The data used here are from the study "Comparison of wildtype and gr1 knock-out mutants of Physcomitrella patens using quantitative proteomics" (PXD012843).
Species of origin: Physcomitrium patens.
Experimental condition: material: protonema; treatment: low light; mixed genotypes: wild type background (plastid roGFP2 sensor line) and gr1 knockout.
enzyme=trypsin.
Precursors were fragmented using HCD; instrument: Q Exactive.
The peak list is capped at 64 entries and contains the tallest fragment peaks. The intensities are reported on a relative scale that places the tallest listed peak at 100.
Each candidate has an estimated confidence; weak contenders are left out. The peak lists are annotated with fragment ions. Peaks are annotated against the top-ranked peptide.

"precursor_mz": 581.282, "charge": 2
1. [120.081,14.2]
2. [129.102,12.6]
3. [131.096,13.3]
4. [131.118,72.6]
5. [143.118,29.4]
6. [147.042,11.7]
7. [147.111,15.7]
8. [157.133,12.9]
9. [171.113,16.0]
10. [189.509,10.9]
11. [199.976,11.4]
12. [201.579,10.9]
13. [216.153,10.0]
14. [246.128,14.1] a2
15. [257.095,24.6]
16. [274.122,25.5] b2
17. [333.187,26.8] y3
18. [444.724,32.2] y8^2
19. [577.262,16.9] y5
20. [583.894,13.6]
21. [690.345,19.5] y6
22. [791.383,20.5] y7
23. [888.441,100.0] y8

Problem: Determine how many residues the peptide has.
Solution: 10 amino acid residues.

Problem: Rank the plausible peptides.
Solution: LC[+57.0215]PTLEDGTR
Certainty: almost certain, 99%

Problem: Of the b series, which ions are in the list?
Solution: b2.

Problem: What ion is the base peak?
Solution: The signal at m/z 888.441 corresponds to y8, namely the last 8 residues (PTLEDGTR), charge 1+.

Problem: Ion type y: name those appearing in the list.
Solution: y3, y5, y6, y7 and y8.